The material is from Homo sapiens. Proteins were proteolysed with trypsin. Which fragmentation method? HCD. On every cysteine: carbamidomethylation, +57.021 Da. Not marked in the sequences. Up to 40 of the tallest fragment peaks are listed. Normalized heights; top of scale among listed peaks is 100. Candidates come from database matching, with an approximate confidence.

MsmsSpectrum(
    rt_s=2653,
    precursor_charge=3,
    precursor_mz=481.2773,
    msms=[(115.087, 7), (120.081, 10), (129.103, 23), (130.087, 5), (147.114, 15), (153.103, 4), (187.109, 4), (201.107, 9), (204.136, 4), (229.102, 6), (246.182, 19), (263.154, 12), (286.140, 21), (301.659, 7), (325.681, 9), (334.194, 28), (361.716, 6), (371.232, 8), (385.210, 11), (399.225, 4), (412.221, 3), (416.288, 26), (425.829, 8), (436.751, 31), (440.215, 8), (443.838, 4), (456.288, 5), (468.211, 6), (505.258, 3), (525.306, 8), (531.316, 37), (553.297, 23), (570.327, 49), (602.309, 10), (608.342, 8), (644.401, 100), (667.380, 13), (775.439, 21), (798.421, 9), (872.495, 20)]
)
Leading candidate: IKDVNPMIN[+0.9840]GIVK (99%)
Monoisotopic mass: 1440.8010 Da
Precursor mass error: +6.3 ppm
Intensity explained: 81%
Protein match: Fatty-acid amide hydrolase 2 (FAAH2, Q6GMR7)
Residues: 78-90
Protein's organism: Homo sapiens
Assigned peaks: 147.114: y1 +K | 246.182: y2 +V | 416.288: y4 +GI | 531.316: y5 +N[+0.9840] | 644.401: y6 +I | 775.439: y7 +M | 872.495: y8 +P | 436.751: y8++ | 456.288: b4 | 570.327: b5 +N | 667.380: b6 +P | 334.194: b6++ | 798.421: b7 +M | 129.103: y1-H2O | 130.087: y1-NH3 | 553.297: b5-NH3 | 325.681: b6-NH3++ | 505.258: b9-NH3++ | 201.107: internal PM-CO | 229.102: internal PM | 286.140: internal IN[+0.9840]G | 385.210: internal N[+0.9840]GIV | 399.225: internal IN[+0.9840]GI